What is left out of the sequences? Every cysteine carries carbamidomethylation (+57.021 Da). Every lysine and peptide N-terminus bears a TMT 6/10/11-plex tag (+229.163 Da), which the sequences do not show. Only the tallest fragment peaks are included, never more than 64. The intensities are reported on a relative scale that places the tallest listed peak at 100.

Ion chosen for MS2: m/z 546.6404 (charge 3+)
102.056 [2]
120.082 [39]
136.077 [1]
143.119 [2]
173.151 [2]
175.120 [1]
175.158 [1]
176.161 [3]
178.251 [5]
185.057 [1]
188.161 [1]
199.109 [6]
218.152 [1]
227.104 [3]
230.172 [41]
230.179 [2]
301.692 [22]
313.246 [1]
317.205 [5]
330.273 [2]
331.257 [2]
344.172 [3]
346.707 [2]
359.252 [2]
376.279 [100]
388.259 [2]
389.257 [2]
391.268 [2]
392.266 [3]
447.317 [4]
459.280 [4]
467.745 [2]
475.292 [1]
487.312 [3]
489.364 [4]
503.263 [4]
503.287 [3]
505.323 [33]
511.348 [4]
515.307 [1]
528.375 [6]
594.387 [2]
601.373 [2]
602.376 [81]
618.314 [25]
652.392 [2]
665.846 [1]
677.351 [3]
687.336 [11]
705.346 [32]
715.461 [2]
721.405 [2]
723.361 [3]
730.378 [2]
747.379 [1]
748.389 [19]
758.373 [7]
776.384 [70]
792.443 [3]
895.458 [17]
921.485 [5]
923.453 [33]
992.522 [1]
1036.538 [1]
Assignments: immonium E 102.056; immonium F 120.082; int. PE-CO 199.109; int. PE 227.104; whole tag 230.172; y3 2+ 301.692; b1 317.205; y1-NH3 359.252; y1 376.279; a2 475.292; y2-H2O 487.312; b2 503.287; y2 505.323; y3 602.376; b3 618.314; a4 677.351; b4-H2O 687.336; b4 705.346; y4 715.461; a5 748.389; b5-H2O 758.373; b5 776.384; a6 895.458; b6 923.453; b7 1036.538
Likeliest peptide: SWDSAFIPEK
Probability correct: 0.99
Calculated monoisotopic mass: 1636.8867 Da
Precursor mass error: +7.8 ppm
Matched intensity: 86%
Bonds covered: 9 of 9
From protein: L-aspartate oxidase (Dhaf_0157, B8FZE2)

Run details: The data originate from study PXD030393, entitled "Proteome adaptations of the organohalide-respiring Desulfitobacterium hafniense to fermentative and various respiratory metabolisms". Sample species: Desulfitobacterium hafniense DCB-2. Experimental condition: strain: DCB-2; material: cells; extract: OFF-Gel peptide fraction; fraction: 02. Proteolysis was carried out with trypsin. Recorded with HCD fragmentation (instrument: Orbitrap Fusion Lumos).